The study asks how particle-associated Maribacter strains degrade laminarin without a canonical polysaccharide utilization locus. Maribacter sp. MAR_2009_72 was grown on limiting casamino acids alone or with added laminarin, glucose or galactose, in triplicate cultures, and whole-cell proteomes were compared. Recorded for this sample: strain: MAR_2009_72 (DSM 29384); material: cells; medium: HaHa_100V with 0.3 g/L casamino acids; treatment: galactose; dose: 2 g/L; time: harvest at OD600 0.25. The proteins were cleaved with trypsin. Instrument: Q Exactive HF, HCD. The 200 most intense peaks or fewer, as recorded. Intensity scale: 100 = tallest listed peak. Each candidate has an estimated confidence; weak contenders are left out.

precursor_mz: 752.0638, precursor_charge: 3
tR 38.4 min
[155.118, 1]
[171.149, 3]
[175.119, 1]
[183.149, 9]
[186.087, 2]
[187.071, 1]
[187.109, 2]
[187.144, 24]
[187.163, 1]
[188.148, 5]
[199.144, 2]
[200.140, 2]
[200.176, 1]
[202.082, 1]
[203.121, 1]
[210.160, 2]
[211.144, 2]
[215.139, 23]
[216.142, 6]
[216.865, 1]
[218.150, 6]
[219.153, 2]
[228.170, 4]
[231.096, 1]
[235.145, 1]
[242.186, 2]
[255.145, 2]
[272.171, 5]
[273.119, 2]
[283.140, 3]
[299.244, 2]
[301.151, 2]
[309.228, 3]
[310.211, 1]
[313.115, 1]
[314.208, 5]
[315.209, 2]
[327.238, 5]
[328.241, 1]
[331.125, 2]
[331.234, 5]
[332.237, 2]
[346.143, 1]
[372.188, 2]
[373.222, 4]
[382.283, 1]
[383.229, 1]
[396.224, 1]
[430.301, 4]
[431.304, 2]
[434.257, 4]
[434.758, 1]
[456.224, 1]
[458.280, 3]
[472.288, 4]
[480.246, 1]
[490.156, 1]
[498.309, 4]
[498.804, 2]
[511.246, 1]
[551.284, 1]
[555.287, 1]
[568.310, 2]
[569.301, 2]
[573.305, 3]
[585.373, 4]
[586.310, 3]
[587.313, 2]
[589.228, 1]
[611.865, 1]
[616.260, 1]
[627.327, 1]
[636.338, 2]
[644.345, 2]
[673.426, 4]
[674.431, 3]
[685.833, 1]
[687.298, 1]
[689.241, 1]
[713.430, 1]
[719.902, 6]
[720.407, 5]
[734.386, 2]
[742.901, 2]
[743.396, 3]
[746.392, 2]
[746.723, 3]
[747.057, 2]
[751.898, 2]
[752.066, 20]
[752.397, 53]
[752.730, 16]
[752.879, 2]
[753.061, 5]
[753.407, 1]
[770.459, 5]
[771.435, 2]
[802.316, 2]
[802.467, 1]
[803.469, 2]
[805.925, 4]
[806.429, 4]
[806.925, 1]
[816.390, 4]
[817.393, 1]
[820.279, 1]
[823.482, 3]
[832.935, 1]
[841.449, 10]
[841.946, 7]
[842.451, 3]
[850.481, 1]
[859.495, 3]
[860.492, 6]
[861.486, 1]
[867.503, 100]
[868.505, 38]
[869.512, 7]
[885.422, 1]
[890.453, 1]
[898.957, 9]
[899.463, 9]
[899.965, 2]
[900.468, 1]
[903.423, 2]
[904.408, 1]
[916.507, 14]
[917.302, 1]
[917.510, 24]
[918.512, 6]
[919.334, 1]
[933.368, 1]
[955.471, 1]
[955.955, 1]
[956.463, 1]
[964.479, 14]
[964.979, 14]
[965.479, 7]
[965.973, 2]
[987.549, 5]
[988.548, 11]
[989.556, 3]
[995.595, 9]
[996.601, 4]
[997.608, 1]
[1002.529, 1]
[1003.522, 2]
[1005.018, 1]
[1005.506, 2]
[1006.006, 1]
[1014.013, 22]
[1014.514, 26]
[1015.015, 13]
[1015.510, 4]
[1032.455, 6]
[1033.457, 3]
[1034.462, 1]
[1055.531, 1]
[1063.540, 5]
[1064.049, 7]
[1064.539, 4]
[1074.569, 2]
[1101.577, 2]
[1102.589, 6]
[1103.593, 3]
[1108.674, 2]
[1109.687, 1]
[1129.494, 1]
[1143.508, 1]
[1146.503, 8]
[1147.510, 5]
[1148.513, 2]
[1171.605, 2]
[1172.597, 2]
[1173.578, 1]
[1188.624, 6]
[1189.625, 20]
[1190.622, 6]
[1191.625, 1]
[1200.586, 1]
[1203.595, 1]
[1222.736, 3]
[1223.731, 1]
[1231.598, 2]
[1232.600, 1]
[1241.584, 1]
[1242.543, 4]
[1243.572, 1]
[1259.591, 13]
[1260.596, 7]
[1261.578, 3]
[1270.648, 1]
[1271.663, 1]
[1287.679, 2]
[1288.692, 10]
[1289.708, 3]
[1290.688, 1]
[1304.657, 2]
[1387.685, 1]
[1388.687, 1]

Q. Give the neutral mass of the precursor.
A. 2253.170 Da; that is (m/z − 1.00728) times 3.

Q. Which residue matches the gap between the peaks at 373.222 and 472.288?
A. Peak-to-peak difference 99.066; matches valine (V), residue mass 99.068.

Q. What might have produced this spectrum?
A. KVVMDAGDSENLKPGQIVTPR
How sure: 99%

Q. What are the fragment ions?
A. 155.12 is b3-H2O^2 | 171.15 is int(VV-CO) | 175.12 is y1 | 186.09 is int(GQ) | 187.07 is int(DA) | 199.14 is int(VV) | 200.18 is a2 | 210.16 is b2-H2O | 211.14 is b2-NH3 | 228.17 is b2 | 242.19 is int(LK) | 255.15 is y2-NH3 | 272.17 is y2 | 283.14 is int(PGQ) | 299.24 is a3 | 309.23 is b3-H2O | 310.21 is b3-NH3 | 313.12 is int(SEN-H2O) | 327.24 is b3 | 328.24 is b3 iso1 | 331.13 is int(SEN) | 346.14 is int(VMD) | 373.22 is y3 | 396.22 is int(PGQI) | 434.26 is y8^2 | 434.76 is y8^2 iso1 | 458.28 is b4 | 472.29 is y4 | 498.31 is y9^2 | 555.29 is b5-H2O | 573.31 is b5 | 585.37 is y5 | 611.87 is y11^2 | 644.35 is b6 | 685.83 is b13-NH3^2 | 713.43 is y6 | 719.90 is y13^2 | 720.41 is y13^2 iso1 | 746.39 is prec-NH3^3 | 746.72 is prec-NH3^3 iso1 | 747.06 is prec-NH3^3 iso2 | 752.07 is prec^3 | 770.46 is y7 | 805.93 is y15^2 | 806.43 is y15^2 iso1 | 806.93 is y15^2 iso2 | 816.39 is b8 | 817.39 is b8 iso1 | 832.94 is y16-NH3^2 | 841.45 is y16^2 | 841.95 is y16^2 iso1 | 842.45 is y16^2 iso2 | 850.48 is y8-NH3 | 867.50 is y8 | 868.51 is y8 iso1 | 869.51 is y8 iso2 | 885.42 is b9-H2O | 890.45 is y17-NH3^2 | 898.96 is y17^2 | 899.46 is y17^2 iso1 | 899.97 is y17^2 iso2 | 900.47 is y17^2 iso3 | 903.42 is b9 | 955.47 is y18-H2O^2 | 955.96 is y18-NH3^2 | 956.46 is y18-NH3^2 iso1 | 964.48 is y18^2 | 964.98 is y18^2 iso1 | 965.48 is y18^2 iso2 | 965.97 is y18^2 iso3 | 995.60 is y9 | 996.60 is y9 iso1 | 997.61 is y9 iso2 | 1005.02 is y19-H2O^2 | 1005.51 is y19-NH3^2 | 1006.01 is y19-NH3^2 iso1 | 1014.01 is y19^2 | 1014.51 is y19^2 iso1 | 1015.02 is y19^2 iso2 | 1015.51 is y19^2 iso3 | 1032.46 is b10 | 1033.46 is b10 iso1 | 1034.46 is b10 iso2 | 1063.54 is y20^2 | 1064.05 is y20^2 iso1 | 1108.67 is y10 | 1109.69 is y10 iso1 | 1129.49 is b11-NH3 | 1146.50 is b11 | 1147.51 is b11 iso1 | 1148.51 is b11 iso2 | 1222.74 is y11 | 1223.73 is y11 iso1 | 1231.60 is a12 | 1232.60 is a12 iso1 | 1241.58 is b12-H2O | 1259.59 is b12 | 1260.60 is b12 iso1 | 1387.69 is b13 | 1388.69 is b13 iso1
Probable co-eluting peptide: TIVSNAGGEGSVVIAK [z=2] - 215.14 is b2 | 218.15 is y2 | 314.21 is b3 | 331.23 is y3 | 430.30 is y4 | 673.43 is y7 | 802.47 is y8 | 916.51 is y10 | 987.55 is y11 | 1188.62 is y13